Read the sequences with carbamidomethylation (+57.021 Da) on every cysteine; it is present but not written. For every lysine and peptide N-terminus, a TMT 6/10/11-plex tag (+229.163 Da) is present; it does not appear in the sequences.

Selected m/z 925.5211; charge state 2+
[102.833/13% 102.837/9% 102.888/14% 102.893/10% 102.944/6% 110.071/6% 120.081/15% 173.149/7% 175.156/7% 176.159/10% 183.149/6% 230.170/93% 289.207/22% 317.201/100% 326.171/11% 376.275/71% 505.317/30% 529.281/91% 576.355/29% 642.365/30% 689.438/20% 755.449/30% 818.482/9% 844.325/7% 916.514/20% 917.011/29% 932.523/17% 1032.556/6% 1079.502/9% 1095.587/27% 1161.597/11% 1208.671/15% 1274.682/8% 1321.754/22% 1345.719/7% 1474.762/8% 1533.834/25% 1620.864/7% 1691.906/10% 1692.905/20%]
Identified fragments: 376.28 (y1 +K); 505.32 (y2 +E); 576.36 (y3 +A); 689.44 (y4 +L); 818.48 (y5 +E); 932.52 (y6 +N); 1095.59 (y7 +Y); 1208.67 (y8 +I); 1321.75 (y9 +I); 1533.83 (y11 +PD); 317.20 (b1 +S); 529.28 (b3 +PD); 642.37 (b4 +I); 755.45 (b5 +I); 1032.56 (b7 +YN); 1161.60 (b8 +E); 1274.68 (b9 +L); 1345.72 (b10 +A); 1474.76 (b11 +E); 289.21 (a1); 916.51 (prec-H2O++); 917.01 (prec-NH3++); 326.17 (internal-PDI); 230.17 (cleaved tag)
Match: SPDIIYNELAEK [confident, 99%]
Modified residues: only the fixed ones
Error: +2.0 ppm
Intensity explained: 83%
Bond coverage: 10 of 11
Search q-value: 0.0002

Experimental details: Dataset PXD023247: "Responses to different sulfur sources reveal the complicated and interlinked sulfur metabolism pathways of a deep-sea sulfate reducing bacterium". The specimen is from Oceanidesulfovibrio marinus. The sample: run type: fraction series; strain: CS1; material: cells. Peptides were produced with trypsin as the protease. Fragment spectra were generated by HCD and measured on Q Exactive Plus.